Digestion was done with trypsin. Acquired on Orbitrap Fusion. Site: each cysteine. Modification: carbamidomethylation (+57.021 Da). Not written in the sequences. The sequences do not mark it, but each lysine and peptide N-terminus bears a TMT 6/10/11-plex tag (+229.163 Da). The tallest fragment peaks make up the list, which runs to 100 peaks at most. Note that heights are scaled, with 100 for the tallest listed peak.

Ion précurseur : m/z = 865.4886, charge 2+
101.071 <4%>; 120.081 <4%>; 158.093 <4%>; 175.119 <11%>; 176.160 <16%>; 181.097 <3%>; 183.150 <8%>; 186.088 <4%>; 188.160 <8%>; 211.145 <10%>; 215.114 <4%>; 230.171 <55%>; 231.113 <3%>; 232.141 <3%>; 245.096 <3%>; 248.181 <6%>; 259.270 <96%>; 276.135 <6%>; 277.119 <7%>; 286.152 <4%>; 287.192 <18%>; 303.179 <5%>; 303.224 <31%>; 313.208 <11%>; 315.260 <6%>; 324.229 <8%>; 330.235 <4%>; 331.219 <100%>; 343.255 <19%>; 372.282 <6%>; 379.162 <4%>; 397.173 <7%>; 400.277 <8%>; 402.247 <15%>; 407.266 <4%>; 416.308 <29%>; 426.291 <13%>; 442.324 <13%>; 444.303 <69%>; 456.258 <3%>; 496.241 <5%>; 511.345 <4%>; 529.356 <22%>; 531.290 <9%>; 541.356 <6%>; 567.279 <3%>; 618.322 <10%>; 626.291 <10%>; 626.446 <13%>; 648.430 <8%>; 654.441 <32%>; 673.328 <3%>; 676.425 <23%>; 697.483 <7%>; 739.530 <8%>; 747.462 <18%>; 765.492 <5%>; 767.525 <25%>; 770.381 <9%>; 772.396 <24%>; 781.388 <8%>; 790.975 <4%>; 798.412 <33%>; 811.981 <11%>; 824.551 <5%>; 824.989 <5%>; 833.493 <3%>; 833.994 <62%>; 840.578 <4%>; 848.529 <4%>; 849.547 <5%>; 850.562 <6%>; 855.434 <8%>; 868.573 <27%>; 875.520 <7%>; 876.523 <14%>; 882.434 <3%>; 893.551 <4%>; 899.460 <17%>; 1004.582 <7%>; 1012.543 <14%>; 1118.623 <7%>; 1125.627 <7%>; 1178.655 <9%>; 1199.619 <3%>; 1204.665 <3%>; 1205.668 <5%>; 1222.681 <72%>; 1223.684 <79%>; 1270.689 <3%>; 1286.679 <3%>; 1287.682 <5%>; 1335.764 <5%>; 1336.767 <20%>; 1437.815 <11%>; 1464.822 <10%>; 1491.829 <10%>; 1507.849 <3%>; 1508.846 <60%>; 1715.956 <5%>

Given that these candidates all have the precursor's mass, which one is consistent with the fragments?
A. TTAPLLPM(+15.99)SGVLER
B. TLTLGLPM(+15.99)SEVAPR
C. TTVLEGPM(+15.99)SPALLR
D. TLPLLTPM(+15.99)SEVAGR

Result: D, TLPLLTPM(+15.99)SEVAGR.

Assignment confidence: 99%
Peaks accounted for:
| m/z | ion |
|---|---|
| 175.119 | y1 |
| 232.141 | y2 |
| 303.179 | y3 |
| 402.247 | y4 |
| 531.290 | y5 |
| 618.322 | y6 |
| 1286.679 | y12 |
| 331.219 | b1 |
| 444.303 | b2 |
| 541.356 | b3 |
| 654.441 | b4 |
| 767.525 | b5 |
| 868.573 | b6 |
| 158.093 | y1-NH3 |
| 215.114 | y2-NH3 |
| 286.152 | y3-NH3 |
| 798.412 | y8-CH4SO |
| 899.460 | y9-CH4SO |
| 1012.543 | y10-CH4SO |
| 1125.627 | y11-CH4SO |
| 1222.681 | y12-CH4SO |
| 1335.764 | y13-CH4SO |
| 426.291 | b2-H2O |
| 850.562 | b6-H2O |
| 303.224 | a1 |
| 416.308 | a2 |
| 626.446 | a4 |
| 739.530 | a5 |
| 840.578 | a6 |
| 833.493 | p-CH4SO++ |
| 324.229 | internal LPL |
| 230.171 | intact tag |
| 1223.684 | y12-CH4SO 13C |
| 1287.682 | y12 13C |
Likely also present: LVSFAQQNM(+15.99)GGGQF, 2+, precursor 864.93. Ions: b2 442.324, b3 529.356, b4 676.425, b5 747.462, b6 875.520